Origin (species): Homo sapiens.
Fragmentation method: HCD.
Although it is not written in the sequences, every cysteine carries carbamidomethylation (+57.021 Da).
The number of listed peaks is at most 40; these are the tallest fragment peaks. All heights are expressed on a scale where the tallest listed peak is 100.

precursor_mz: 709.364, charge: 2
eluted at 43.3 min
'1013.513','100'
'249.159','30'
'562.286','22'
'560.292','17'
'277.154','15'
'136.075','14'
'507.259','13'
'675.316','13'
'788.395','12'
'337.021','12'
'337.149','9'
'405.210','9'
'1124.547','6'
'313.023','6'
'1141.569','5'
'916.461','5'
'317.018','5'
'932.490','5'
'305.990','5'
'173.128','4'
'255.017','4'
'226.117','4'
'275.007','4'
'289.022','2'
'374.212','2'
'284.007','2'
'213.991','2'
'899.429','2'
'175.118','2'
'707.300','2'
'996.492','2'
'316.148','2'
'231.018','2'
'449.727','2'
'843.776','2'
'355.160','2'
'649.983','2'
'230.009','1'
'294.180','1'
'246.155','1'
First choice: YLQPQLDWQAR (prob. 99%)
Chemical formula: C65H96N18O18
Calculated monoisotopic mass: 1416.7150 Da
Explained intensity: 79%
Organism: Homo sapiens
Residues the ladder does not order: Y1-L2
Peak identities: 136.075 (imm(Y)), 175.118 (y1), 226.117 (int(QP)), 246.155 (y2), 249.159 (a2), 277.154 (b2), 374.212 (y3), 405.210 (b3), 449.727 (y7-18^2+), 507.259 (y8^2+), 560.292 (y4), 562.286 (y9-18^2+), 675.316 (y5), 788.395 (y6), 899.429 (y7-17), 916.461 (y7), 996.492 (y8-17), 1013.513 (y8), 1124.547 (y9-17), 1141.569 (y9)